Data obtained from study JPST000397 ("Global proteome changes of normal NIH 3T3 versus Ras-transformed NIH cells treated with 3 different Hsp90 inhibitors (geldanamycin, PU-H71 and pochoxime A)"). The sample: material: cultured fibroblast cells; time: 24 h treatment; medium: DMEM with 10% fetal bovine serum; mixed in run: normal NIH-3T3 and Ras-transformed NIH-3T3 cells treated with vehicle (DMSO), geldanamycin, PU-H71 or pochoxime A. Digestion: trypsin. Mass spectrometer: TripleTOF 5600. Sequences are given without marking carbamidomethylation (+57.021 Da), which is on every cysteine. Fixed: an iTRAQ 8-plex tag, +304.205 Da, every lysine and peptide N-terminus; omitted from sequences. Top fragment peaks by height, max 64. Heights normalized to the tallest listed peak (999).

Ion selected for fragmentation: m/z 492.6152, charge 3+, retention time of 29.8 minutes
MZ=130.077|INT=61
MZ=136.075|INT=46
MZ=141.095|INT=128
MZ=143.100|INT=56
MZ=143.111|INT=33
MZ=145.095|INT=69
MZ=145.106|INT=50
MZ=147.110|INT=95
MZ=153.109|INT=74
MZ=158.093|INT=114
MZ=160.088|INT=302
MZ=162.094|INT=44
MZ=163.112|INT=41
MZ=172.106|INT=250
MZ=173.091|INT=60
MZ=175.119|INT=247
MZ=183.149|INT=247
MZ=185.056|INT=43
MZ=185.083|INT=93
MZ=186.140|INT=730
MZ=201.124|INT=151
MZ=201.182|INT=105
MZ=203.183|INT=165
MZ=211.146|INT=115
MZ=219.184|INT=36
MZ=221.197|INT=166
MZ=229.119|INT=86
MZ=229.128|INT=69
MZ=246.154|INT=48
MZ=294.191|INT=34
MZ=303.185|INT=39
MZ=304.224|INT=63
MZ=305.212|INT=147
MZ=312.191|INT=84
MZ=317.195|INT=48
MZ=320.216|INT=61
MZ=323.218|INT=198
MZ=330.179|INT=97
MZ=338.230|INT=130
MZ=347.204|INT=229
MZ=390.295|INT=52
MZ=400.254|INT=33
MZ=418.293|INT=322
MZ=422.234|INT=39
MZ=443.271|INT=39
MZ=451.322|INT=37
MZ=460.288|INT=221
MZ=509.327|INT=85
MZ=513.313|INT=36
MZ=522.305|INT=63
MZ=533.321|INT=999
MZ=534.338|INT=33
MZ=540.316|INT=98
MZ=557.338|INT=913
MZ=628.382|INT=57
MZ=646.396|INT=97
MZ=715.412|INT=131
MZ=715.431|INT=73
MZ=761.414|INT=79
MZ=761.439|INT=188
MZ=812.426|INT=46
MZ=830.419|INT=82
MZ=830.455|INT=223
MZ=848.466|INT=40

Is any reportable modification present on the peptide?
No, none to report.

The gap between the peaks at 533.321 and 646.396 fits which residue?
The observed gap, 113.075, agrees with the residue mass of leucine or isoleucine (L/I), 113.084.

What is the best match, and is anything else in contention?
LDIDSAPITAR (near certain)

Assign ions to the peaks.
175.119 is y1, 246.154 is y2, 347.204 is y3, 460.288 is y4, 557.338 is y5, 628.382 is y6, 715.412 is y7, 418.293 is b1, 533.321 is b2, 646.396 is b3, 761.439 is b4, 848.466 is b5, 158.093 is y1-NH3, 229.128 is y2-NH3, 330.179 is y3-NH3, 540.316 is y5-NH3, 812.426 is y8-H2O, 830.455 is b5-H2O, 390.295 is a1, 173.091 is TA internal, 183.149 is PI-CO internal, 201.124 is DI-CO internal, 211.146 is PI internal, 229.119 is DI internal, 312.191 is PIT internal, 305.212 is cleaved tag

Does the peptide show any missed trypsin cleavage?
No missed cleavages.

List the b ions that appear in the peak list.
b1, b2, b3, b4 and b5.

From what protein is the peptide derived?
Pyruvate kinase PKM (Pkm, P52480), residues 33 to 43.

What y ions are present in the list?
y1, y2, y3, y4, y5, y6 and y7.